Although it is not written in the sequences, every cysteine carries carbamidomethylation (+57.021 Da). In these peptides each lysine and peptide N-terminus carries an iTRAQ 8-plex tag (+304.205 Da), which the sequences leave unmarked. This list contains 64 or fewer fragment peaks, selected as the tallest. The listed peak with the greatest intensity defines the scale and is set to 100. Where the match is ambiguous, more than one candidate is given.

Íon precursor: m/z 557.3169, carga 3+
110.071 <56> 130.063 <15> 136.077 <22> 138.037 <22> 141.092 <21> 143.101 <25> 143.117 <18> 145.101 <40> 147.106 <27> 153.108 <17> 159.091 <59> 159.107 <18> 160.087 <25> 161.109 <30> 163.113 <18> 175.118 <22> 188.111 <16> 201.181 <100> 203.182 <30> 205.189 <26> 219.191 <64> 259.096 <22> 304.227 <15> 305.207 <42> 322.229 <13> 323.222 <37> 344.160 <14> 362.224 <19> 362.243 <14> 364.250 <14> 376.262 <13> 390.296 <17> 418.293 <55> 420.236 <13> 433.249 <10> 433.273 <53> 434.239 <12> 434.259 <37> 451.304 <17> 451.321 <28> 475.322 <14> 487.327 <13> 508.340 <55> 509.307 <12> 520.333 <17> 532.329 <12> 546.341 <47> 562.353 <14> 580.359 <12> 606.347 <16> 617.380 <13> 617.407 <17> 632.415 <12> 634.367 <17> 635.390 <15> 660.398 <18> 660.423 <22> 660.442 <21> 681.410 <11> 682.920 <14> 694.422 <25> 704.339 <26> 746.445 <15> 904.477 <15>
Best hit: QLAEETWGK
Probability correct: 99%
Mods: only the fixed ones; Monoisotopic mass: 1668.9296 Da; Error: -0.5 ppm; Bonds covered: 5 of 8; Order taken from the database: L2-E4, E5-T6
Assignments:
110.071 <56>(unknown) 130.063 <15>(unknown) 136.077 <22>(unknown) 138.037 <22>(unknown) 141.092 <21>(unknown) 143.101 <25>(unknown) 143.117 <18>(unknown) 145.101 <40>(unknown) 147.106 <27>(unknown) 153.108 <17>(unknown) 159.091 <59>(imm. W) 159.107 <18>(unknown) 160.087 <25>(unknown) 161.109 <30>(unknown) 163.113 <18>(unknown) 175.118 <22>(unknown) 188.111 <16>(unknown) 201.181 <100>(unknown) 203.182 <30>(unknown) 205.189 <26>(unknown) 219.191 <64>(unknown) 259.096 <22>(unknown) 304.227 <15>(unknown) 305.207 <42>(unknown) 322.229 <13>(unknown) 323.222 <37>(unknown) 344.160 <14>(unknown) 362.224 <19>(unknown) 362.243 <14>(unknown) 364.250 <14>(unknown) 376.262 <13>(unknown) 390.296 <17>(unknown) 418.293 <55>(unknown) 420.236 <13>(unknown) 433.249 <10>(unknown) 433.273 <53>(b1) 434.239 <12>(unknown) 434.259 <37>(unknown) 451.304 <17>(unknown) 451.321 <28>(y1) 475.322 <14>(unknown) 487.327 <13>(unknown) 508.340 <55>(y2) 509.307 <12>(unknown) 520.333 <17>(unknown) 532.329 <12>(unknown) 546.341 <47>(unknown) 562.353 <14>(unknown) 580.359 <12>(unknown) 606.347 <16>(unknown) 617.380 <13>(unknown) 617.407 <17>(unknown) 632.415 <12>(unknown) 634.367 <17>(unknown) 635.390 <15>(unknown) 660.398 <18>(unknown) 660.423 <22>(unknown) 660.442 <21>(unknown) 681.410 <11>(unknown) 682.920 <14>(unknown) 694.422 <25>(y3) 704.339 <26>(unknown) 746.445 <15>(b4) 904.477 <15>(unknown)

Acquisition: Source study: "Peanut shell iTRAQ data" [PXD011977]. Organism of origin: Arachis hypogaea. Sample details: run type: fraction series; material: shell; extract: high-pH reversed-phase peptide fraction; itraq channels: mixed treatment conditions. Enzyme used for proteolysis: trypsin. Measured on TripleTOF 5600.